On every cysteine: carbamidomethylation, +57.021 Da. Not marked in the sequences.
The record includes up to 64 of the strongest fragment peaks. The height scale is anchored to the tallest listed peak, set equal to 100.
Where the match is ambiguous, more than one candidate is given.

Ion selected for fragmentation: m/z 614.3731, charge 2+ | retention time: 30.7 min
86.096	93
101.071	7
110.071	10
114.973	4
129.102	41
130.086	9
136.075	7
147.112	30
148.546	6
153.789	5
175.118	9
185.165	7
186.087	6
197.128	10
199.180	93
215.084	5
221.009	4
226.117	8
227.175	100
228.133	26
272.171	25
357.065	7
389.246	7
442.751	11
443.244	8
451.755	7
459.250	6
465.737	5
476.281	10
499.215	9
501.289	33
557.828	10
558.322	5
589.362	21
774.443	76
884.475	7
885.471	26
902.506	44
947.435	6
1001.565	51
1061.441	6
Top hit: LLVQGQLSNKK
Conf.: almost certain
Could also be: none in contention
Mods: none | Mass error: -2.5 ppm | Bond coverage: 8 of 10 | Residues the ladder does not order: G5-Q6, N9-K10
Peaks accounted for: 147.11 (y1 +K), 389.25 (y3 +NK), 476.28 (y4 +S), 589.36 (y5 +L), 774.44 (y7 +GQ), 902.51 (y8 +Q), 451.76 (y8^2), 1001.57 (y9 +V), 501.29 (y9^2), 557.83 (y10^2 +L), 227.18 (b2 +LL), 129.10 (y1-18), 130.09 (y1-17), 459.25 (y4-17), 885.47 (y8-17), 442.75 (y8-18^2), 443.24 (y8-17^2), 199.18 (a2), 186.09 (QG internal), 228.13 (VQ internal), 86.10 (Imm-L/I), 101.07 (Imm-Q)

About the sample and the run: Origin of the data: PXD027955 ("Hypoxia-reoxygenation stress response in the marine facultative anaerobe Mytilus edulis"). The sample material stems from Mytilus edulis. Sample conditions: material: digestive gland mitochondria; extract: phosphoprotein enrichment; treatment: normoxic control. Digestion enzyme: trypsin. Mass spectrometer: Q Exactive.